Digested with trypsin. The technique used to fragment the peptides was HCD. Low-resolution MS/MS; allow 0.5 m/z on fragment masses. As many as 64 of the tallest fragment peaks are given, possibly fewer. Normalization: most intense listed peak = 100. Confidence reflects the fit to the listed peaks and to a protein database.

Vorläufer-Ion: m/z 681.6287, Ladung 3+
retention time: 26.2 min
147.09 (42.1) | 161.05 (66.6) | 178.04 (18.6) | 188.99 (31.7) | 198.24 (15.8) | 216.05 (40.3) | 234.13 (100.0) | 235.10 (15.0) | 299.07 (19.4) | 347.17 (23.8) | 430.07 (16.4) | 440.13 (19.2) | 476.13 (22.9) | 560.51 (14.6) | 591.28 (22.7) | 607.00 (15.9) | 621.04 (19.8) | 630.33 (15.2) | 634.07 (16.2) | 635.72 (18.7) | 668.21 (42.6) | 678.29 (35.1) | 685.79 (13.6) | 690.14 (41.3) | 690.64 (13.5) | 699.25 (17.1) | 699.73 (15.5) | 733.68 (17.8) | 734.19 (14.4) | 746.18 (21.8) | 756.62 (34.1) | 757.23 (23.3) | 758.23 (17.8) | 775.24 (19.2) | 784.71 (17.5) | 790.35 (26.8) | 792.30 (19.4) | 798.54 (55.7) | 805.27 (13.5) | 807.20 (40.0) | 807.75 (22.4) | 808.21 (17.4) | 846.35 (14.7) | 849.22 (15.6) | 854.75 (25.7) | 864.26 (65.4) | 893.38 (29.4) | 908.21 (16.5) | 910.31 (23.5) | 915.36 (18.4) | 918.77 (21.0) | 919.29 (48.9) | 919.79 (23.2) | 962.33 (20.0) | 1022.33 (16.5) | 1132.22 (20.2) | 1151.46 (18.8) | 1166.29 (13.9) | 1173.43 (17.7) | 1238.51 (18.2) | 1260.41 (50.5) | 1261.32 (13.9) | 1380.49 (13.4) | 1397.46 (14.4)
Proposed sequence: TSQLTDHSEETNSDELSK and a sodium ion in place of a proton (+21.982 Da), position not fixed by the fragments
How sure: 90%
Annotation: 147.09: y1; 161.05: a2; 188.99: b2; 216.05: y2-H2O or b4++; 234.13: y2; 299.07: b3-H2O; 347.17: y3; 430.07: b4; 476.13: y4; 591.28: y5; 678.29: y6; 699.25: y12++; 756.62: y13++; 775.24: b14-H2O++ or y7-NH3; 784.71: b14++; 792.30: y7; 807.20: y14++; 849.22: b15++; 864.26: y15++; 893.38: y8; 962.33: y17-H2O++; 1173.43: y10; 1260.41: y11; 1261.32: y11 isotope; 1380.49: y12-NH3; 1397.46: y12